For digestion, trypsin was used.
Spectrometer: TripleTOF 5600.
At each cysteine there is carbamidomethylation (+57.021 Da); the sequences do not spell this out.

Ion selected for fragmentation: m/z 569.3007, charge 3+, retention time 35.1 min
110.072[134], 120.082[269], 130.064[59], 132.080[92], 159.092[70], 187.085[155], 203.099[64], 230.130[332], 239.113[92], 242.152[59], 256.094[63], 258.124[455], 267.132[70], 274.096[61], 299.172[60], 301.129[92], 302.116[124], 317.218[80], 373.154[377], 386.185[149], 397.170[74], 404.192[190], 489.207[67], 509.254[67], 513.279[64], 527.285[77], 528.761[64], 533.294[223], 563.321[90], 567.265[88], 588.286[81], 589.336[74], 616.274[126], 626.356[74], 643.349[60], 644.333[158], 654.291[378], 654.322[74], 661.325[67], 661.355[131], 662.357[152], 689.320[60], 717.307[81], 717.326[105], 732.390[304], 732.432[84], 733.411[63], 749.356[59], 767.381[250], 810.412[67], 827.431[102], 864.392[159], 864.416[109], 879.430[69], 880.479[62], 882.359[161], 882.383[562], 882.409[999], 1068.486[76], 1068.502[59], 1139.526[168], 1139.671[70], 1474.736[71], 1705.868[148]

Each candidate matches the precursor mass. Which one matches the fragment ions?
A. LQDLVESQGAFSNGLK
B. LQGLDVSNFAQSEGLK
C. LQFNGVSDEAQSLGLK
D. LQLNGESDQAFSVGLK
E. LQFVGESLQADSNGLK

Selected: B, LQGLDVSNFAQSEGLK.

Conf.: 0.99
Peaks accounted for:
- 120.082: imm F
- 242.152: b2
- 299.172: b3
- 317.218: y3
- 527.285: b5
- 533.294: y5
- 626.356: b6
- 643.349: y6-H2O
- 644.333: y6-NH3
- 661.355: y6
- 732.390: y7
- 810.412: b8-NH3
- 827.431: b8